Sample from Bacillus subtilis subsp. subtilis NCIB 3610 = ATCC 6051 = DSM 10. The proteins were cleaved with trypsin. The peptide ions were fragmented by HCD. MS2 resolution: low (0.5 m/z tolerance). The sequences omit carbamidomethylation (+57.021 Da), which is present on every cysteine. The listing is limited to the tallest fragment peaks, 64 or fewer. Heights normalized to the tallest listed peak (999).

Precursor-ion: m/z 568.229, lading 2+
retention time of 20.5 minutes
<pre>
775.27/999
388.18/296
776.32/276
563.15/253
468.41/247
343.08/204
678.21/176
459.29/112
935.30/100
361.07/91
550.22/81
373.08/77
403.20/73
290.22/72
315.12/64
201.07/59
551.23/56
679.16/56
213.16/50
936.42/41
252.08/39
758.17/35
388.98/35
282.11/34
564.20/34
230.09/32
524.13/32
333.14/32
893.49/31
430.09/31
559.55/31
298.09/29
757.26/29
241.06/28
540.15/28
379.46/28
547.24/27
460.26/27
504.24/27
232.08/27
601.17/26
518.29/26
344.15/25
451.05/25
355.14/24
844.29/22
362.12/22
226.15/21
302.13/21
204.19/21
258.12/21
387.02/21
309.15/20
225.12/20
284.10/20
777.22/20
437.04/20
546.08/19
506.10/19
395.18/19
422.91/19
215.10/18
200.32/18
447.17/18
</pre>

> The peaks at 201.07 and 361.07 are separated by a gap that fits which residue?
Delta = 160.00; match: cysteine (C) with carbamidomethylation (residue mass 160.03).

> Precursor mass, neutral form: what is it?
Applying (m/z − 1.00728) × 2 yields 1134.443 Da.

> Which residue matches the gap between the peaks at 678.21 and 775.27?
Gap of 97.06 observed, consistent with residue mass 97.05 for proline (P).

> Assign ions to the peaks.
290.22: y2
403.20: y3
563.15: y4
282.11: y4²⁺
678.21: y5
775.27: y6
388.18: y6²⁺
935.30: y7
468.41: y7²⁺
201.07: b2
361.07: b3
757.26: y6-H2O
459.29: y7-H2O²⁺
343.08: b3-H2O
333.14: a3
430.09: a4
362.12: b3 isotope
564.20: y4 isotope
679.16: y5 isotope
776.32: y6 isotope
936.42: y7 isotope

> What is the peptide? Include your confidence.
EACPDCLDR, confident

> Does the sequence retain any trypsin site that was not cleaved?
No, none.

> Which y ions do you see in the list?
y2, y3, y4, y5, y6 and y7.

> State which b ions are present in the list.
b2 and b3.

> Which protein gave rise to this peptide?
Putative oxidoreductase YtkK (ytkK, O34308), residues 44 to 52.